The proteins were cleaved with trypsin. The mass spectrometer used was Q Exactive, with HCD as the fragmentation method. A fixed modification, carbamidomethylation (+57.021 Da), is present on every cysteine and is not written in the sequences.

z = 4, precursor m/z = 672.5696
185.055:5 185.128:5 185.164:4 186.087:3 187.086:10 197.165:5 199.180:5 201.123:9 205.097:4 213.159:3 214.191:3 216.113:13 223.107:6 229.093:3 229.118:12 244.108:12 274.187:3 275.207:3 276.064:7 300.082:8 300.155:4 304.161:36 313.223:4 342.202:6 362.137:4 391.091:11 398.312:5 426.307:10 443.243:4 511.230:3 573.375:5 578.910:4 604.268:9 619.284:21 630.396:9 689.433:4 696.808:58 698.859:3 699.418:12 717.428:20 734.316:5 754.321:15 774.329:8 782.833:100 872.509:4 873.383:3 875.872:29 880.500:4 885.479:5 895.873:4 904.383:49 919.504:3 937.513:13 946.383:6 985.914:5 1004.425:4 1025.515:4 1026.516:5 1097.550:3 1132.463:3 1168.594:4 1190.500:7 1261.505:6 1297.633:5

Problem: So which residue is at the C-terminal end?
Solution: Arginine, R.

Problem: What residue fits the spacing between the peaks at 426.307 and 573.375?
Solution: The gap comes to 147.068. The residue that fits is phenylalanine (F), residue mass 147.068.

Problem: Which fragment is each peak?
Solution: 304.161 [y2] | 619.284 [y4] | 734.316 [y5] | 511.230 [y7++] | 604.268 [y8++] | 696.808 [y10++] | 754.321 [y11++] | 782.833 [y12++] | 875.872 [y13++] | 904.383 [y14++] | 985.914 [y15++] | 313.223 [b3] | 426.307 [b4] | 573.375 [b5] | 630.396 [b6] | 717.428 [b7] | 937.513 [b9] | 873.383 [y6-NH3] | 1004.425 [y7-NH3] | 1190.500 [y8-NH3] | 895.873 [y14-NH3++] | 699.418 [b7-H2O] | 919.504 [b9-H2O] | 214.191 [a2] | 398.312 [a4] | 689.433 [a7] | 185.128 [internal IA] | 186.087 [internal GQ] | 205.097 [internal FG] | 216.113 [internal GW-CO] | 244.108 [internal GW]

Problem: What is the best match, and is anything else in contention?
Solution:
  KIALFGSYGWGDGQWMRDWEER (0.99)